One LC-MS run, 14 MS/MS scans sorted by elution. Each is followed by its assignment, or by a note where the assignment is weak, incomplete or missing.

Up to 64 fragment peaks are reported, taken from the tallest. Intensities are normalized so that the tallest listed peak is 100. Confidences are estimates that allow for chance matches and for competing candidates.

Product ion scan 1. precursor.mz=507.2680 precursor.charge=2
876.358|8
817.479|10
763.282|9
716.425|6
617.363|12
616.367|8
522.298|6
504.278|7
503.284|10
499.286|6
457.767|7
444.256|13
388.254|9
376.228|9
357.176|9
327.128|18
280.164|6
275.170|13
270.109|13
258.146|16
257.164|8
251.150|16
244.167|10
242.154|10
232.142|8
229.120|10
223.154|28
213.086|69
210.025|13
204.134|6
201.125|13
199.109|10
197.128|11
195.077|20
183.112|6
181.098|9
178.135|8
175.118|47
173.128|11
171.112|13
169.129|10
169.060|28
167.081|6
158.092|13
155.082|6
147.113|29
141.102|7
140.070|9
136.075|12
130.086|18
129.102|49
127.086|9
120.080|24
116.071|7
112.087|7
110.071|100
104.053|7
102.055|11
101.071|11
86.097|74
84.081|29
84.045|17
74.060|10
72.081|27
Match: TE(-h2o)GGALDLQK (toss-up) / T(-h2o)EGGALDLQK (toss-up)
The peaks do not settle the modification site.
Explained peaks, assuming the first:
y1+	147.113
y2+	275.170
y3+	388.254
y4+	503.284
y5+	616.367
b2+	213.086
b3+	270.109
b4+	327.128
y1-H2O+	129.102
y1-NH3+	130.086
y2-NH3+	258.146
b2-H2O+	195.077
a1+	74.060
internal DLQ	357.176
Imm-Q-NH3	84.045
Imm-K-NH3	84.081
Imm-L/I	86.097
Imm-Q	101.071

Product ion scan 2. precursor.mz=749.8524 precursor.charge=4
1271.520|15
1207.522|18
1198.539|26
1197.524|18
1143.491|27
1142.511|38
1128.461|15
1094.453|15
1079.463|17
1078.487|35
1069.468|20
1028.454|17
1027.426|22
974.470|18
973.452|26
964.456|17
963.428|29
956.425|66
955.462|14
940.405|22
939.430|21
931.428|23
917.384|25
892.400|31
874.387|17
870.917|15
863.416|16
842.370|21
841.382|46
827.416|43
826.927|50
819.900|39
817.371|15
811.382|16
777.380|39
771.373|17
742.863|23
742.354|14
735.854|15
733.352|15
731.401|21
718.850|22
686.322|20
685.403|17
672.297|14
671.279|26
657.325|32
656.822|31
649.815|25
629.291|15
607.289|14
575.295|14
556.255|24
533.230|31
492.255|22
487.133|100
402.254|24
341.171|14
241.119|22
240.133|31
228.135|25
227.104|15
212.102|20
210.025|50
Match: DSSSRPE(me)TGPNESPAATPEVPTEEDARR (long shot) / DSSSRPETGPNE(me)SPAATPEVPTEEDARR (long shot)
The peaks do not settle the modification site.
Explained peaks, assuming the first:
y3+	402.254
y8+	973.452
y11++	649.815
y13++	735.854
y14++	771.373
y15++	819.900
y16++	863.416
b5+	533.230
b8+	874.387
b10+	1028.454
b11+	1142.511
b12+	1271.520
y5-NH3+	629.291
y8-H2O+	955.462
y8-NH3+	956.425
y15-NH3++	811.382
b13-NH3++	671.279
internal PAA	240.133

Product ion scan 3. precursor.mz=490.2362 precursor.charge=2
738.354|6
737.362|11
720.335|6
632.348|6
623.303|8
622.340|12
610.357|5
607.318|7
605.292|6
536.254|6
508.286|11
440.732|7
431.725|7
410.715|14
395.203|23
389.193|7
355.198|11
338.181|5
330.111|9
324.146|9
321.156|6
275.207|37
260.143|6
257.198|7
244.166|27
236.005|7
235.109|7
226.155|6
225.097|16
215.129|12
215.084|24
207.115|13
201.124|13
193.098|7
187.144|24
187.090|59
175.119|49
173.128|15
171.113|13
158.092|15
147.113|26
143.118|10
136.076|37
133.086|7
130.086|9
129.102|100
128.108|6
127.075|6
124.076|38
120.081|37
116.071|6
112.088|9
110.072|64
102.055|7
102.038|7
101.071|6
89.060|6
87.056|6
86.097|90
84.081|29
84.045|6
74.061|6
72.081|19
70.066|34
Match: M(ox)LD(-h2o)NLGYR (toss-up)
Explained peaks:
y1+	175.119
y2+	338.181
y3+	395.203
y4+	508.286
y5+	622.340
y1-NH3+	158.092
y2-NH3+	321.156
Imm-L/I	86.097
Imm-N	87.056
Imm-R-NH3	112.088
Imm-Y	136.076

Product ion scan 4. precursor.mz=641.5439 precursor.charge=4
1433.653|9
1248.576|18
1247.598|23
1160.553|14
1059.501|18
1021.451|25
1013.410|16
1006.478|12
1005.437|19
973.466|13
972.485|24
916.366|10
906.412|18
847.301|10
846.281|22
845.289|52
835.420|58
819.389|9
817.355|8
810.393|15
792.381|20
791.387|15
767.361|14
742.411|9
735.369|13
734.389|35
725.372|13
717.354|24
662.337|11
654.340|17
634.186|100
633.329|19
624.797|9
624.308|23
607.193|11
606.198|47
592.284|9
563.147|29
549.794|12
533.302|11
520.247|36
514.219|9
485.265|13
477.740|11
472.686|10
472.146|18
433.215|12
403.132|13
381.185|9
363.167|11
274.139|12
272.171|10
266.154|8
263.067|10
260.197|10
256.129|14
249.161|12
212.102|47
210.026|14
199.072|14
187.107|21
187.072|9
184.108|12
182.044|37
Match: M(ox)SGE(-h2o)C(cam)APNVSVSVSTSHTTISGGGSR (toss-up) / M(ox)S(-h2o)GEC(cam)APNVSVSVSTSHTTISGGGSR (toss-up)
The peaks do not settle the modification site.
Explained peaks, assuming the first:
y5+	433.215
y6+	520.247
y7+	633.329
y8+	734.389
y9+	835.420
y10+	972.485
y11+	1059.501
y12+	1160.553
y13+	1247.598
y13++	624.308
y15++	717.354
y17++	810.393
b4+	403.132
b6+	634.186
b8+	845.289
y10-H2O++	477.740
a6+	606.198
internal SVS-H2O	256.129
internal SVS	274.139

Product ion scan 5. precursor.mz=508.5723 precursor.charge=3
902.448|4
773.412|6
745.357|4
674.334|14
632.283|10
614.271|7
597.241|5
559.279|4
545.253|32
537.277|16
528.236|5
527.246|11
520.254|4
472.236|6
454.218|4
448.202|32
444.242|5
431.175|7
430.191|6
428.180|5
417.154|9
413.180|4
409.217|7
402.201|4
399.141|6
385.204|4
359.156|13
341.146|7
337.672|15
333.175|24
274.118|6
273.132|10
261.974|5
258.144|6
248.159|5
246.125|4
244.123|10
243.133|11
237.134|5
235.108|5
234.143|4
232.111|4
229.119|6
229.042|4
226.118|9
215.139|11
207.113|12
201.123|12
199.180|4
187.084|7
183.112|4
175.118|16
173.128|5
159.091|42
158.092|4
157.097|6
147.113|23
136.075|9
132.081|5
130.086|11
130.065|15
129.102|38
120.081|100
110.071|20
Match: DKDISWFSPN(deam)GEK (near certain)
Explained peaks:
y1+	147.113
y3+	333.175
y4+	448.202
y5+	545.253
y5++	273.132
y6+	632.283
b3+	359.156
b4+	472.236
b5+	559.279
b6+	745.357
y1-H2O+	129.102
y1-NH3+	130.086
y2-H2O+	258.144
y4-H2O+	430.191
y4-NH3+	431.175
y5-H2O+	527.246
y5-NH3+	528.236
y6-H2O+	614.271
b2-H2O+	226.118
b3-H2O+	341.146
a4+	444.242
internal IS-CO	173.128
internal IS-H2O	183.112
internal IS	201.123
internal FS-CO	207.113
internal DI	229.119
internal FS	235.108
internal SW-CO	246.125
internal SW	274.118
Imm-F	120.081
Imm-W	159.091

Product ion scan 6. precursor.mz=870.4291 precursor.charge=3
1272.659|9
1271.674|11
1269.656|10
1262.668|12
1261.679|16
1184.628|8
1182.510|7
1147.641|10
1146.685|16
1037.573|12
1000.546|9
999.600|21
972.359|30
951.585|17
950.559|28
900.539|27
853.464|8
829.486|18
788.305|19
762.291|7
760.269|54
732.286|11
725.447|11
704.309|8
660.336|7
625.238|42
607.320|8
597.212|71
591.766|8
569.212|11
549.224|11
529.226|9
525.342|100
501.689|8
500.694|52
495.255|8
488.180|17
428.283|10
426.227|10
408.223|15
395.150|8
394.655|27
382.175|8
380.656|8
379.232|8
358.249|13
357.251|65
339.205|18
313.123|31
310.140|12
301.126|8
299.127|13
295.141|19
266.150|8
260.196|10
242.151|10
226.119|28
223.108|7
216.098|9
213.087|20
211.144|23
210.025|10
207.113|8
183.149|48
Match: M(ox)T(-h2o)EQHYPDPIQSFSPQSIPAPLK (toss-up) / M(ox)TE(-h2o)QHYPDPIQSFSPQSIPAPLK (toss-up)
The peaks do not settle the modification site.
Explained peaks, assuming the first:
y2+	260.196
y3+	357.251
y4+	428.283
y5+	525.342
y7+	725.447
y9+	950.559
y12+	1271.674
b4+	488.180
b5+	625.238
b5++	313.123
b6+	788.305
b6++	394.655
b8++	500.694
b9++	549.224
b12-H2O++	704.309
internal PAP	266.150
internal PDP	310.140
internal PIQ	339.205
internal IPAP	379.232
internal PIQSFS	660.336

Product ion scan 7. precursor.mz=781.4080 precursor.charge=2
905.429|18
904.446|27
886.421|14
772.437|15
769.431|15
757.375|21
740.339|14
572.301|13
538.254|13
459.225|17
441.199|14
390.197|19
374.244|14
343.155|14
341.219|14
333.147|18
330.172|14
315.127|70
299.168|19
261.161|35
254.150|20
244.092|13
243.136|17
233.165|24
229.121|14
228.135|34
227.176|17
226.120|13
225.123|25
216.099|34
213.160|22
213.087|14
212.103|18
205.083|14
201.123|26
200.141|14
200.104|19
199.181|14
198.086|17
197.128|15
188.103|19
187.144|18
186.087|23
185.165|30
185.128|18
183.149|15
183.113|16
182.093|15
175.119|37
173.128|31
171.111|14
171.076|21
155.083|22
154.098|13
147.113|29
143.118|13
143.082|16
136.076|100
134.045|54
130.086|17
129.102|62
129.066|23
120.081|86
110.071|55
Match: IGQESLEFILVQAD (near certain)
Explained peaks:
y1+	134.045
y2+	205.083
y3+	333.147
b2+	171.111
b3+	299.168
b7+	757.375
b8+	904.446
y3-H2O+	315.127
b7-NH3+	740.339
b8-H2O+	886.421
a2+	143.118
internal LVQ	341.219
internal FIL	374.244
Imm-F	120.081

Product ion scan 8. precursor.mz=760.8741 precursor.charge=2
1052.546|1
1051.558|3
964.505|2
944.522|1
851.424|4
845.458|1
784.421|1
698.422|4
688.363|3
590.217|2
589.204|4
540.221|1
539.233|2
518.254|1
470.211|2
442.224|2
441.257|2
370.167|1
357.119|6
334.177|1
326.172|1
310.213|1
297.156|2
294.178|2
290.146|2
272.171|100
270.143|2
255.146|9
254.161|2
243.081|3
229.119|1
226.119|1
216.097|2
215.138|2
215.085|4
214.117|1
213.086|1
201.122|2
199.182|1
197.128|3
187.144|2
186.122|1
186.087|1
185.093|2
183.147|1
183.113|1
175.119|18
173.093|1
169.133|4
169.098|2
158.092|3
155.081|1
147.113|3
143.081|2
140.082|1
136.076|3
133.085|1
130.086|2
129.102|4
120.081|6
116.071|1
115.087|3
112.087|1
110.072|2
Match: C(pyrocam)VNLSLYGIVEDR (likely)
Explained peaks:
y1+	175.119
y2+	290.146
y4+	518.254
y6+	688.363
y7+	851.424
y8+	964.505
y9+	1051.558
b2+	243.081
b3+	357.119
b4+	470.211
y1-NH3+	158.092
b5-H2O+	539.233
b5-NH3+	540.221
a2+	215.085
internal LYG	334.177
Imm-R-NH3	112.087
Imm-Y	136.076

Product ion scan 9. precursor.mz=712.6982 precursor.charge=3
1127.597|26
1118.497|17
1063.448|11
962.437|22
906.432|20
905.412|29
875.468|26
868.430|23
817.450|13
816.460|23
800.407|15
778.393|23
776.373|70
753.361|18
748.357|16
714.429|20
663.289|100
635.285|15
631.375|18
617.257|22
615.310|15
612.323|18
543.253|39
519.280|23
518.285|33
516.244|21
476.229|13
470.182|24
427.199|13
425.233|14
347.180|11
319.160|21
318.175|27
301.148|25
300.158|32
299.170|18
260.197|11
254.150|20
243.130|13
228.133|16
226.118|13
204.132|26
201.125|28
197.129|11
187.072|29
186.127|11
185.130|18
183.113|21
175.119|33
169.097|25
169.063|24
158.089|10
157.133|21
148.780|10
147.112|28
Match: M(ox)WVT(-h2o)FLEGSSALNALSLNGK (likely) / M(ox)WVTFLE(-h2o)GSSALNALSLNGK (long shot)
The peaks do not settle the modification site.
Explained peaks, assuming the first:
y1+	147.112
y2+	204.132
y3+	318.175
y5+	518.285
y6+	631.375
y8+	816.460
b5+	663.289
b6+	776.373
b7+	905.412
b8+	962.437
y3-NH3+	301.148
b10-H2O+	1118.497
internal ALN	299.170

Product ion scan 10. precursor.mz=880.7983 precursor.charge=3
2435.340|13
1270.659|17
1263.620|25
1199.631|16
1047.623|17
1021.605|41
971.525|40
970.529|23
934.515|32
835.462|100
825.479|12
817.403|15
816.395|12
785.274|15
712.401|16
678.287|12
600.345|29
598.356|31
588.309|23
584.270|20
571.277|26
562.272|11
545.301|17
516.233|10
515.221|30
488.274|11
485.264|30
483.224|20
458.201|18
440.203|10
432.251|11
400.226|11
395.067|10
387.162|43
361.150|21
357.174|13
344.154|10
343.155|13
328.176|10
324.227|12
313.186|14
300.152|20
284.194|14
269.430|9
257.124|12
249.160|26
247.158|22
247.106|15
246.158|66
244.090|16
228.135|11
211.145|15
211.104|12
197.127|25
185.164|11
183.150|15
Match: (ac)-FGNPLLVQDVESYDPVLNPVLNR (toss-up)
Explained peaks:
y5+	598.356
y6+	712.401
y7+	825.479
y9+	1021.605
b2+	247.106
b3+	361.150
b4+	458.201
b5+	571.277

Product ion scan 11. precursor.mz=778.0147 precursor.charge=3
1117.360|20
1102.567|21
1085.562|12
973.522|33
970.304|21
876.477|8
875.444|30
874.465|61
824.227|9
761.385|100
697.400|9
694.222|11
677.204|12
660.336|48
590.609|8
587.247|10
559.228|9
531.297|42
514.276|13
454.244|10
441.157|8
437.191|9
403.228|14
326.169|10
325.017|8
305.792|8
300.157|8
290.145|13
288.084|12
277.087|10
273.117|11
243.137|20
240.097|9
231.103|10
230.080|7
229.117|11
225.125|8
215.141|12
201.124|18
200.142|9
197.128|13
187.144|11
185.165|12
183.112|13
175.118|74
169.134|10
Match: N(deam)GDENYM(ox)EFLEVLTEQLDR (very likely)
Explained peaks:
y1+	175.118
y2+	290.145
y3+	403.228
y4+	531.297
y5+	660.336
y6+	761.385
y7+	874.465
y8+	973.522
y9+	1102.567
b3+	288.084
b6+	694.222
b8+	970.304
b9+	1117.360
y2-NH3+	273.117
y9-NH3+	1085.562
b6-NH3+	677.204
b7-NH3+	824.227
internal EV-CO	201.124
internal EV	229.117

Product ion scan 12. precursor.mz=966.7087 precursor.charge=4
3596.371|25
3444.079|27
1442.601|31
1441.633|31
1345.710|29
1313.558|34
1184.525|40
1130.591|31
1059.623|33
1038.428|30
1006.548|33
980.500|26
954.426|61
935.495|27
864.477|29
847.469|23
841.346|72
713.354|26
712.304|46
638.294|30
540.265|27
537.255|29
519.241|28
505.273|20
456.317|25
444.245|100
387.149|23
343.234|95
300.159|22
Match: C(pyrocam)PTRVDEITEEQVLDGDVQELM(ox)DLVYHHVPEAK (long shot)
Explained peaks:
y4+	444.245
y8+	980.500
b6+	712.304
b7+	841.346
b8+	954.426
b10+	1184.525
b11+	1313.558
b12+	1441.633
b9-H2O++	519.241
internal EEQ	387.149
internal VYHH	537.255

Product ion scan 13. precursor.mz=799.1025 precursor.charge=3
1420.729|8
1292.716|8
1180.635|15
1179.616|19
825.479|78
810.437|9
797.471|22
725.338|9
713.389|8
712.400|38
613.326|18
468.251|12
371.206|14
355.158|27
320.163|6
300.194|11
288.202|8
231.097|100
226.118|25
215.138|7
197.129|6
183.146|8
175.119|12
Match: RVDIEVLPQELQQALTFALPD (very likely)
Explained peaks:
y2+	231.097
b3+	371.206
b5+	613.326
b6+	712.400
b7+	825.479
b10+	1179.616
b11+	1292.716
b14++	810.437
internal LT-H2O	197.129
internal LT	215.138
internal PQ	226.118
internal PQE	355.158

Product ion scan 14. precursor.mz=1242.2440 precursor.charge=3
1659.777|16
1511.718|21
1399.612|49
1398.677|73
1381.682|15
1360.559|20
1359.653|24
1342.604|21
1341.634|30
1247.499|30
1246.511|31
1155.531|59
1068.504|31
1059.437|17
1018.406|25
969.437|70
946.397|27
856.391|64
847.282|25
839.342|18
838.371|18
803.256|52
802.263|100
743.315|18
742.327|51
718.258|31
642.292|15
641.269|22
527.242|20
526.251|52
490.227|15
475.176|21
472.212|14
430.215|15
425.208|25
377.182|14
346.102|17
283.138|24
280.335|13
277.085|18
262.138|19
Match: DGKPFDDQDEVLM(ox)ESLTQFLGWSVLNTDTYDK via the M+2 peak (very likely)
Explained peaks:
y2+	262.138
y3+	425.208
y4+	526.251
y5+	641.269
y6+	742.327
y8+	969.437
y9+	1068.504
y10+	1155.531
y11+	1341.634
y12+	1398.677
y13+	1511.718
b9+	1018.406
b11+	1246.511
y7-H2O+	838.371
y7-NH3+	839.342
b3-H2O+	283.138
b6-H2O+	642.292
b12-NH3+	1342.604
internal M(ox)E	277.085
internal TQF	377.182
internal PFDD	475.176
internal PFDDQD	718.258

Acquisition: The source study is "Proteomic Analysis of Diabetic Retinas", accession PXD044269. The origin of the sample is Mus musculus. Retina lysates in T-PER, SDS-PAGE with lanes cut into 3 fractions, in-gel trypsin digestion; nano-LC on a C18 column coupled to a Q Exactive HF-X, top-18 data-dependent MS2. Recorded for this sample: strain: C57BL/6J; material: retina; extract: global proteome (no glycan enrichment). Protein digestion was performed with trypsin. Precursor fragmentation: HCD.